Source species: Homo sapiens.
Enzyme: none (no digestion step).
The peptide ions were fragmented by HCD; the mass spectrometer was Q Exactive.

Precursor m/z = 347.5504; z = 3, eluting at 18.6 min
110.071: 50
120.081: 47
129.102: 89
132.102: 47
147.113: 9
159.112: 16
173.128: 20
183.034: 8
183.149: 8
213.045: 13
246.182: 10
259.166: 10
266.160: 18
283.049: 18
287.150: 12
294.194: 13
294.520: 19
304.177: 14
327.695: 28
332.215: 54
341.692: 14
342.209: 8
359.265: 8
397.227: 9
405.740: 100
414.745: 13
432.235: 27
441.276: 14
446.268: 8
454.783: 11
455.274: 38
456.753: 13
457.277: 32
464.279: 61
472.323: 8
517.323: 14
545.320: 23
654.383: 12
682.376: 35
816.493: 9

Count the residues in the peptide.
8 residues in total.

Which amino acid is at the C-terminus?
Leucine or isoleucine (L/I)

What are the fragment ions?
110.07: Imm-H
120.08: Imm-F
132.10: y1
266.16: int(HK)
287.15: b2-NH3
304.18: b2
341.69: b5++
359.27: y3
397.23: b6-NH3++
405.74: b6++
432.24: b3
446.27: b7-H2O++
455.27: b7++
517.32: a4
545.32: b4
654.38: a5
682.38: b5

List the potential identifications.
FRQIHKVL [0.99]

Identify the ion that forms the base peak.
The annotation at m/z 405.740 is b6++, which stands for the first 6 residues (FRQIHK), charge 2+.

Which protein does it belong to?
Zinc finger RNA-binding protein (ZFR, Q96KR1), residues 1023 to 1030.

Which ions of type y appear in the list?
y1 and y3.

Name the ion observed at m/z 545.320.
m/z 545.320 is due to b4, that is, the first 4 residues (FRQI), charge 1+.